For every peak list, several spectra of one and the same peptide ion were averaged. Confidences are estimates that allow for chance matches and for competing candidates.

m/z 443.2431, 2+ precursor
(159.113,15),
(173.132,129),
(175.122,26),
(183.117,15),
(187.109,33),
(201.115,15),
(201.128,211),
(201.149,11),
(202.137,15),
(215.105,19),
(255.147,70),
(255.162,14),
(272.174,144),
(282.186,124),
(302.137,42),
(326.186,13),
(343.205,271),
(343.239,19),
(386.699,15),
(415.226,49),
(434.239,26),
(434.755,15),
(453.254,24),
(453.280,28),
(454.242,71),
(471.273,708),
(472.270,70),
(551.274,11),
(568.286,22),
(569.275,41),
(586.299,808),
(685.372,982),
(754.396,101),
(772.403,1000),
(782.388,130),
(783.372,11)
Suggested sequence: LSVDQAPR
Match probability: 0.99
Formula: C37H64N12O13
Cleavages seen: 7 of 7
Order taken from the database: none
Peak annotations: {"159.113": "int SV-CO", "173.132": "a2", "175.122": "y1", "183.117": "b2-H2O", "187.109": "int SV", "201.128": "b2", "215.105": "int VD", "255.147": "y2-NH3", "272.174": "y2", "282.186": "b3-H2O", "302.137": "int SVD", "326.186": "y3-NH3", "343.205": "y3", "386.699": "y7^2", "415.226": "b4", "434.239": "prec-H2O^2", "454.242": "y4-NH3", "471.273": "y4", "472.270": "y4 13C", "568.286": "y5-H2O", "569.275": "y5-NH3", "586.299": "y5", "685.372": "y6", "754.396": "y7-H2O", "772.403": "y7"}

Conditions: Organism(s): Zea mays. The fragmentation method was CID.